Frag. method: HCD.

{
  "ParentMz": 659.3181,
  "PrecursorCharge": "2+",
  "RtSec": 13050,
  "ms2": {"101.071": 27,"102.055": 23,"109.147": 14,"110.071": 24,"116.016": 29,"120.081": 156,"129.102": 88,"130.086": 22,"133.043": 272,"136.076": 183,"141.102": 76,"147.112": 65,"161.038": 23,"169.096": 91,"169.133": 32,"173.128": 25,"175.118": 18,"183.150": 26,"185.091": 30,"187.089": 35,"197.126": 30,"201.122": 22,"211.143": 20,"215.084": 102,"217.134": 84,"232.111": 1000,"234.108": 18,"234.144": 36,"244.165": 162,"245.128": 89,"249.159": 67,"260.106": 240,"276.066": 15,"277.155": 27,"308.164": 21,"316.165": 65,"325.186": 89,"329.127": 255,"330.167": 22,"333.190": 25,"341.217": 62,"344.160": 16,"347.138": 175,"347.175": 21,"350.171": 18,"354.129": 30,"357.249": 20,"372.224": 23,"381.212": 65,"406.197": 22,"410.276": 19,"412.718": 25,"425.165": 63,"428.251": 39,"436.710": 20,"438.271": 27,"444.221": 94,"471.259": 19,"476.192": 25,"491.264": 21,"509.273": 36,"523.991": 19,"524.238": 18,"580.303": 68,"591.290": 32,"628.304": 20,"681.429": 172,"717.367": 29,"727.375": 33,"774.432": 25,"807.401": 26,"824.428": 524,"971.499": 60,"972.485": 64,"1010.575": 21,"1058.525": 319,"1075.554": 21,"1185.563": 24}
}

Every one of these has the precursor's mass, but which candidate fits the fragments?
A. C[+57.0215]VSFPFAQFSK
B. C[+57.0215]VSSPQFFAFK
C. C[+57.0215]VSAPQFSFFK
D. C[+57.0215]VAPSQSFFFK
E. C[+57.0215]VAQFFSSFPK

The answer is A.

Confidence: 99%
Fragment ions:
* 147.112 = y(1)
* 234.144 = y(2)
* 381.212 = y(3)
* 509.273 = y(4)
* 580.303 = y(5)
* 727.375 = y(6)
* 824.428 = y(7)
* 412.718 = y(7)++
* 971.499 = y(8)
* 1058.525 = y(9)
* 260.106 = b(2)
* 347.138 = b(3)
* 129.102 = y(1)-H2O
* 130.086 = y(1)-NH3
* 491.264 = y(4)-H2O
* 807.401 = y(7)-NH3
* 329.127 = b(3)-H2O
* 476.192 = b(4)-H2O
* 133.043 = a(1)
* 232.111 = a(2)
* 217.134 = internal-FP-CO
* 245.128 = internal-FP
* 316.165 = internal-PFA
* 444.221 = internal-PFAQ
* 591.290 = internal-PFAQF
* 101.071 = immonium Q
* 120.081 = immonium F